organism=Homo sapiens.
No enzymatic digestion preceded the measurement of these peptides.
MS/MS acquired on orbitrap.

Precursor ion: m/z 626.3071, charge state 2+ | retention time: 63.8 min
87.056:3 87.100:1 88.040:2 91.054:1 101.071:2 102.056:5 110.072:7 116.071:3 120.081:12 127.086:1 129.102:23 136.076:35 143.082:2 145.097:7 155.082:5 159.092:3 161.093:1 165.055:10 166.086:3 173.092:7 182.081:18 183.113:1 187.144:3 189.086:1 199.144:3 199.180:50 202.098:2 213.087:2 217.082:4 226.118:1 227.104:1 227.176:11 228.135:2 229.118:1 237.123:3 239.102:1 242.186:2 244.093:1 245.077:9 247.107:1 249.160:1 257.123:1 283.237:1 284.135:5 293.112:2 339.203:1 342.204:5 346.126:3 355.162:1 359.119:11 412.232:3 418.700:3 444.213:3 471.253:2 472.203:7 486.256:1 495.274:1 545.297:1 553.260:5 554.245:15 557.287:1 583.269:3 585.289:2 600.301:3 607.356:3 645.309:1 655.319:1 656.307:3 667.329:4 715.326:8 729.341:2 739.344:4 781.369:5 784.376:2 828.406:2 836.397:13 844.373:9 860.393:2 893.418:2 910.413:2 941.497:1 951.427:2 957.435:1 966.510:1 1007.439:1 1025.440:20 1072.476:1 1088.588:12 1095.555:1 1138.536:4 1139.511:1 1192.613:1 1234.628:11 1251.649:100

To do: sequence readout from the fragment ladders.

The precursor at m/z 626.3071 with charge 2+ has a neutral mass of 1250.600 Da.

With water plus a proton (19.018) as the starting point, the y ladder from the C-terminus reads:
y1 182.081: +163.063 = Y
y ion 554.245: +372.164 = a gap consistent with W + W
y ion 667.329: +113.084 = L/I
y ion 781.369: +114.040 = N
y ion 910.413: +129.044 = E
y ion 1025.440: +115.027 = D
y ion 1138.536: +113.096 = L/I
Intact peptide (MH+) less the final y ion: 113.07 = L/I

b ladder from the N-terminus, baseline proton = 1.007:
b2 227.176: +226.169 = a gap consistent with L/I + L/I
b3 342.204: +115.028 = D
b4 471.253: +129.049 = E
b5 585.289: +114.036 = N
b ion 941.497: +356.208 = a gap of unknown composition
What is left from the last b ion to MH+ less water: 292.10 = a gap, perhaps E + Y

Given the precursor mass, the b ion at 941.497 and the y ion at 554.245 break bonds that are 243.13 apart: a gap, perhaps D + K, or R + S
Given the precursor mass, the b ion at 941.497 and the y ion at 182.081 break bonds that are 129.04 apart: E

These singly charged ions give only part of the sequence: LLDENL(243.13 Da)EY. L is written for L/I.

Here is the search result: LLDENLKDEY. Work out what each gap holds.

243.13 = KD (calculated 243.122)
Whole peptide: calculated 1250.603 Da, measured 1250.600.

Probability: 0.99
Fragment matches: a2 (199.180); immonium Y (136.076); y8 (1025.440); y1 (182.081); y4 (554.245); internal-DEN (359.119); b2 (227.176); internal-LDEN (472.203); immonium E (102.056); y6 (781.369); b3 (342.204); y5 (667.329); y9 (1138.536); immonium N (87.056); y2-H2O (293.112); immonium D (88.040); y7 (910.413); b5 (585.289); b4 (471.253); b8 (941.497); internal-LKDE (486.256); y8-H2O (1007.439)